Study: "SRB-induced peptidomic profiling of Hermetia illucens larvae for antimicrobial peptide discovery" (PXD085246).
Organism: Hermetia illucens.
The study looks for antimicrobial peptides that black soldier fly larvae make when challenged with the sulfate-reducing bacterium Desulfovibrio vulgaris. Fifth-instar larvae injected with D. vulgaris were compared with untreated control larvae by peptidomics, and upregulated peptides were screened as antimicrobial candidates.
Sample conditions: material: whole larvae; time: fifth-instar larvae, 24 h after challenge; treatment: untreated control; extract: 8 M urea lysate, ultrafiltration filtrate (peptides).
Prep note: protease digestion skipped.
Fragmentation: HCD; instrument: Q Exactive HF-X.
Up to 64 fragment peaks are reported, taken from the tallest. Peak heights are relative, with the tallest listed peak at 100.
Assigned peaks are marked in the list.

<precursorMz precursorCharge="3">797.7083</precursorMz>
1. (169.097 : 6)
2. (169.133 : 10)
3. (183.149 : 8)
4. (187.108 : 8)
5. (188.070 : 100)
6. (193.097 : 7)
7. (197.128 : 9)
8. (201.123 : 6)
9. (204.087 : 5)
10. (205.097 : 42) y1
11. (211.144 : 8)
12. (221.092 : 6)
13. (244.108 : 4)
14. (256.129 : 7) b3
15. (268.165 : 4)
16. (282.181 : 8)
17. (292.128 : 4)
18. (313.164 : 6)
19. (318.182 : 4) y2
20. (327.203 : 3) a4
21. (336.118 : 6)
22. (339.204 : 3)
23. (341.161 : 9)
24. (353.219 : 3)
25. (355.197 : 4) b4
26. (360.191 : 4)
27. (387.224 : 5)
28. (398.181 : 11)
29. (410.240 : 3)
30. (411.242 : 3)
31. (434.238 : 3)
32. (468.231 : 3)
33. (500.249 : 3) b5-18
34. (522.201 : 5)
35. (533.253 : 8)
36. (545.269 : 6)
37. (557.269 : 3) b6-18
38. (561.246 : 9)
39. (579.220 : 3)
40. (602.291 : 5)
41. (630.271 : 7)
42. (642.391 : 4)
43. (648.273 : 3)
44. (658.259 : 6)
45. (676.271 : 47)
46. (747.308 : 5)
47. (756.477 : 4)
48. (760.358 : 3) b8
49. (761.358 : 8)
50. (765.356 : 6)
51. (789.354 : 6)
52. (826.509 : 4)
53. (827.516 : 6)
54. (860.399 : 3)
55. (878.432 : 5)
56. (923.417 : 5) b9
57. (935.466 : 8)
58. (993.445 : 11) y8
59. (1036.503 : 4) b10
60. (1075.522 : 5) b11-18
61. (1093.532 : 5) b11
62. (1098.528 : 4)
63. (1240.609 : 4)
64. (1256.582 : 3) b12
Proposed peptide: SAPVYGQGYLGYAAPGWGYDIW
Reliability: 90%
Chemical formula: C116H151N25O31; Calculated mass: 2390.1008 Da; Precursor mass error: +1.0 ppm; Matched intensity: 20%; Bond coverage: 10 of 21; Protein: Uncharacterized protein (HERILL_LOCUS4037, A0A7R8YPM6); Location: 50-71; Organism: Hermetia illucens; Precursor neutral mass: 2390.103 Da; Order taken from the database: S1-P3, Y5-G8, P15-D20